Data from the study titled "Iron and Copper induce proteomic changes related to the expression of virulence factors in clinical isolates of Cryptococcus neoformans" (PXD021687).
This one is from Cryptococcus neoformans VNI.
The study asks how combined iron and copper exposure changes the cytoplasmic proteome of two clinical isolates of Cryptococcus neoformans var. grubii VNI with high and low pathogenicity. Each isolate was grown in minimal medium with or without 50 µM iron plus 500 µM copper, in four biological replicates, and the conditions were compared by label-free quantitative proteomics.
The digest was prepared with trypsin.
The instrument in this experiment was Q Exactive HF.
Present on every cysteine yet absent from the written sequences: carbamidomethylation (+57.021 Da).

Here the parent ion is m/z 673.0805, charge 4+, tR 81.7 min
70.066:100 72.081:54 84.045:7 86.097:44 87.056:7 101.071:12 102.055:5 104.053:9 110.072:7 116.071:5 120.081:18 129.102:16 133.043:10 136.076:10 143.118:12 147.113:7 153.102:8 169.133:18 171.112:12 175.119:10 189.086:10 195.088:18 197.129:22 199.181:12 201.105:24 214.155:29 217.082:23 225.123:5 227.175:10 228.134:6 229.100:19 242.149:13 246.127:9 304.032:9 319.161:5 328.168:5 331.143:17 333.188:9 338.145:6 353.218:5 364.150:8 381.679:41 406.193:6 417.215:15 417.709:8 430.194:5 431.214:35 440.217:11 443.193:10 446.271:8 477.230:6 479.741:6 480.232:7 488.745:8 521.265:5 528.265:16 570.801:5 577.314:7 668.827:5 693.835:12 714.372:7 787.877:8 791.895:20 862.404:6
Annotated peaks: 70.066 [imm. P] | 72.081 [imm. V] | 84.045 [imm. E-H2O] | 86.097 [imm. L/I] | 87.056 [imm. N] | 101.071 [a1] | 102.055 [imm. E] | 104.053 [imm. M] | 110.072 [imm. H] | 143.118 [int. VA-CO] | 169.133 [int. VP-CO] | 171.112 [int. VA] | 175.119 [y1] | 189.086 [int. ES-CO] | 197.129 [int. VP] | 201.105 [int. PM-CO] | 214.155 [a2] | 217.082 [int. ES] | 225.123 [b2-NH3] | 229.100 [int. PM] | 242.149 [b2] | 328.168 [int. VPM] | 333.188 [y3] | 381.679 [b7-H2O^2] | 431.214 [b8-H2O^2] | 440.217 [b8^2] | 443.193 [int. PVMD] | 446.271 [y4] | 477.230 [y8-NH3^2] | 479.741 [b9-H2O^2] | 480.232 [b9-NH3^2] | 488.745 [b9^2] | 521.265 [y9^2] | 528.265 [y14^3] | 570.801 [y10^2] | 577.314 [y5] | 668.827 [prec-NH3^4] | 693.835 [y12^2] | 714.372 [y6] | 791.895 [y14^2] | 862.404 [b8-NH3]
Best candidate: QLAESHNVPMPVMDVAQQHMLSAR [confident]
Formula: C113H185N35O35S3 | Calculated mass: 2688.2934 Da | Protein match: 6-phosphogluconate dehydrogenase NADP-binding domain-containing protein (CNAG_01492, J9VTW1) | Location: 326-349